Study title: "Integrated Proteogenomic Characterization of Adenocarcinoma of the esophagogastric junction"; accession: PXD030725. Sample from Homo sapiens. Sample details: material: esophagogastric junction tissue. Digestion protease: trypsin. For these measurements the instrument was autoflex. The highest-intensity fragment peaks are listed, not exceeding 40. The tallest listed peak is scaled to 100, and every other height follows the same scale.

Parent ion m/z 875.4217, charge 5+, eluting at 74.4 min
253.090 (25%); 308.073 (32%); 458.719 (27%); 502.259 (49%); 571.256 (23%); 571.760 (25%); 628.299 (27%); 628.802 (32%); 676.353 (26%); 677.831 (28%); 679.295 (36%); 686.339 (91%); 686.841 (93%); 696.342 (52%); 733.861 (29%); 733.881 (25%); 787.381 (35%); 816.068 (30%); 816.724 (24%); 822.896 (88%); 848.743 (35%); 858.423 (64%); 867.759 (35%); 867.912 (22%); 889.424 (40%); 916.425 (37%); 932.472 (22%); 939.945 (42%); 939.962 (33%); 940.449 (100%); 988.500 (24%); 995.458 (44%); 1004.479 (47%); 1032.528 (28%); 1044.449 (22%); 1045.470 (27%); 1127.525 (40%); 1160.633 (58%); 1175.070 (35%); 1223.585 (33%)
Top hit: DHLPPPEEEPLVLM(+15.99)C(+57.02)GPPPMIQ(+0.98)YAC(+57.02)LPNLDHVGHPTER (70%); else DHLPPPEEEPLVLM(+15.99)C(+57.02)GPPPMIQYAC(+57.02)LPNLDHVGHPTER as its M+1 isotope (5%); else DHLPPPEEEPLVLMC(+57.02)GP(+15.99)PPMIQ(+0.98)YAC(+57.02)LPNLDHVGHPTER (5%)
Species: Homo sapiens
Assigned peaks (first sequence): y4 at 502.259, y6 at 696.342, y8 at 932.472, y12(2+) at 686.339, y14(2+) at 822.896, y15(2+) at 858.423, y16(2+) at 939.945, y17(2+) at 1004.479, y20(2+) at 1175.070, y21(2+) at 1223.585, y21(3+) at 816.068, b2 at 253.090, b9 at 1044.449, b10(2+) at 571.256, b13(2+) at 733.881, y11-H2O(2+) at 628.802, y12-NH3(2+) at 677.831, y17-H2O(2+) at 995.458, int M(+15.99)C(+57.02) at 308.073, int PPPEEE at 679.295, b10(2+) isotope at 571.760, y12(2+) isotope at 686.841